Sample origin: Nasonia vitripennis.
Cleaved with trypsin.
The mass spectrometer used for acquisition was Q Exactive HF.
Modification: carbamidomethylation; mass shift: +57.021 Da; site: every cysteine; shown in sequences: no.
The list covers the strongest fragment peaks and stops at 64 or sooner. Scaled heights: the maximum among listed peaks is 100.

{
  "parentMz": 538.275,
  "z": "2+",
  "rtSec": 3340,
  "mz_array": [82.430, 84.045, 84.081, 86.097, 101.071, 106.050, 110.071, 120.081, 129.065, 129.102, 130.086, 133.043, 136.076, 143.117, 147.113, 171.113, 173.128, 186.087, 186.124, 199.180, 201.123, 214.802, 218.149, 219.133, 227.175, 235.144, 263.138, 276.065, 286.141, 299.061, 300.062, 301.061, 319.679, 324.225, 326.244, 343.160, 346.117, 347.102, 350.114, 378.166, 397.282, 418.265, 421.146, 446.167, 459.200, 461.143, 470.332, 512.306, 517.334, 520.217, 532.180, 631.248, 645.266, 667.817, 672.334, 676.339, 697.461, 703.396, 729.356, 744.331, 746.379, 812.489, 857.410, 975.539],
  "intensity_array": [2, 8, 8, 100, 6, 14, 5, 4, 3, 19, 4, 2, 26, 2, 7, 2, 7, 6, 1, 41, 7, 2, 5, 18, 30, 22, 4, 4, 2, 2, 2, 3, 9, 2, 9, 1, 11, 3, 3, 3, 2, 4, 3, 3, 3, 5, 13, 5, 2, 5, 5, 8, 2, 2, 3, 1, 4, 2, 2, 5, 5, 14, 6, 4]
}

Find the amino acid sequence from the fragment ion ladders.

The precursor at m/z 538.275 with charge 2+ has a neutral mass of 1074.535 Da.

b series (read from the N-terminus; start 1.007, a proton):
b2 227.175: +226.168 = a gap consistent with L/I + L/I
b3 326.244: +99.069 = V
b4 397.282: +71.038 = A
b5 512.306: +115.024 = D
b6 672.334: +160.028 = C(+57.02)
b7 729.356: +57.022 = G
b8 857.410: +128.054 = Q
Remainder from the last b ion to MH+ minus water: 200.12 = maybe L/I + S, or T + V; order not shown

Result: (226.168 Da)VADCGQ(200.12 Da), incomplete where a mass is shown.

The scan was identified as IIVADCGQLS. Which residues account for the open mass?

226.168 Da is II, whose residues add up to 226.168.
200.12 Da is LS, whose residues add up to 200.116.
The peptide's calculated mass is 1074.538 Da.

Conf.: 99%
Labelled peaks: 84.05 imm(Q-NH3), 86.10 imm(L/I), 101.07 imm(Q), 106.05 y1, 133.04 imm(C(cam)), 143.12 internal VA-CO, 171.11 internal VA, 186.09 internal GQ, 199.18 a2, 201.12 y2-H2O, 219.13 y2, 227.18 b2, 276.07 internal DC, 286.14 internal VAD, 326.24 b3, 346.12 internal CGQ, 347.10 internal ADC, 397.28 b4, 446.17 internal VADC, 459.20 internal CGQL, 461.14 internal DCGQ, 512.31 b5, 672.33 b6, 729.36 b7, 857.41 b8